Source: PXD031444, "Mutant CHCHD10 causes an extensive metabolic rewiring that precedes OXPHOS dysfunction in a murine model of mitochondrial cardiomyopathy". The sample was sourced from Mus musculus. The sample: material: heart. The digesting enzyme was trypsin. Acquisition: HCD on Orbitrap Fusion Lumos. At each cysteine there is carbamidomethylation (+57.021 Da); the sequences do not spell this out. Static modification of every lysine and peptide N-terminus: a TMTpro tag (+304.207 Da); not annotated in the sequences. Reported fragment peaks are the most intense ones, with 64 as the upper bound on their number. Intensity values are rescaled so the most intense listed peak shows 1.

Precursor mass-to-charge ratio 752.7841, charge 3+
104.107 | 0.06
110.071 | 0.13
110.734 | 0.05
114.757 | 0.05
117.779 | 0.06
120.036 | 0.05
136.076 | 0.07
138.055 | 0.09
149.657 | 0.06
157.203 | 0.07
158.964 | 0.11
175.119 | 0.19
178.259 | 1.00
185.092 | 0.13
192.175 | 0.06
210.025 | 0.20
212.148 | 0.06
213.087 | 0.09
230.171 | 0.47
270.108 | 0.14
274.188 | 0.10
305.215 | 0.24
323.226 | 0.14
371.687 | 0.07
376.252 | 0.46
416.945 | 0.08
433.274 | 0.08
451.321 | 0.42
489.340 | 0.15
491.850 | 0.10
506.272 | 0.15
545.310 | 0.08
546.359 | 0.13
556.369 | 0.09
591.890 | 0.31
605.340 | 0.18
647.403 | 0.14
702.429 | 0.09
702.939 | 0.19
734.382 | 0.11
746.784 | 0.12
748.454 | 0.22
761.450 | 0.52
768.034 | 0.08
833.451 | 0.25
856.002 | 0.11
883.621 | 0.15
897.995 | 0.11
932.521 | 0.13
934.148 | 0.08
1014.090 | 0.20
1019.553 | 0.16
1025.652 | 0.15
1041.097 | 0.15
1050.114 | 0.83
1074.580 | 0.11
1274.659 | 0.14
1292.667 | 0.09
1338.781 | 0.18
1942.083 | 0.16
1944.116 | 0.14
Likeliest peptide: ALGTNPTN(+0.98)AEVKK
Confidence: confident
Competing matches: n/a
Formula: C81[13C]21H173N19[15N]6O30
Calculated mass: 2255.3307 Da
Precursor mass error: -0.1 ppm
Share of listed intensity explained: 32%
Cleavages seen: 10 of 12
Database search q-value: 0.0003
Measured neutral mass: 2255.330 Da
Peaks accounted for:
104.107 | 0.06 "?"
110.071 | 0.13 "?"
110.734 | 0.05 "?"
114.757 | 0.05 "?"
117.779 | 0.06 "?"
120.036 | 0.05 "?"
136.076 | 0.07 "?"
138.055 | 0.09 "?"
149.657 | 0.06 "?"
157.203 | 0.07 "?"
158.964 | 0.11 "?"
175.119 | 0.19 "?"
178.259 | 1.00 "?"
185.092 | 0.13 "?"
192.175 | 0.06 "?"
210.025 | 0.20 "?"
212.148 | 0.06 "?"
213.087 | 0.09 "?"
230.171 | 0.47 "?"
270.108 | 0.14 "?"
274.188 | 0.10 "?"
305.215 | 0.24 "intact tag"
323.226 | 0.14 "?"
371.687 | 0.07 "?"
376.252 | 0.46 "b1"
416.945 | 0.08 "?"
433.274 | 0.08 "?"
451.321 | 0.42 "y1"
489.340 | 0.15 "b2"
491.850 | 0.10 "y3++"
506.272 | 0.15 "?"
545.310 | 0.08 "?"
546.359 | 0.13 "b3"
556.369 | 0.09 "y4++"
591.890 | 0.31 "y5++"
605.340 | 0.18 "?"
647.403 | 0.14 "b4"
702.429 | 0.09 "?"
702.939 | 0.19 "?"
734.382 | 0.11 "?"
746.784 | 0.12 "p-H2O+++"
748.454 | 0.22 "y8++"
761.450 | 0.52 "b5"
768.034 | 0.08 "?"
833.451 | 0.25 "?"
856.002 | 0.11 "y10++"
883.621 | 0.15 "y2"
897.995 | 0.11 "?"
932.521 | 0.13 "?"
934.148 | 0.08 "?"
1014.090 | 0.20 "?"
1019.553 | 0.16 "?"
1025.652 | 0.15 "?"
1041.097 | 0.15 "?"
1050.114 | 0.83 "?"
1074.580 | 0.11 "b8"
1274.659 | 0.14 "b10"
1292.667 | 0.09 "?"
1338.781 | 0.18 "?"
1942.083 | 0.16 "?"
1944.116 | 0.14 "?"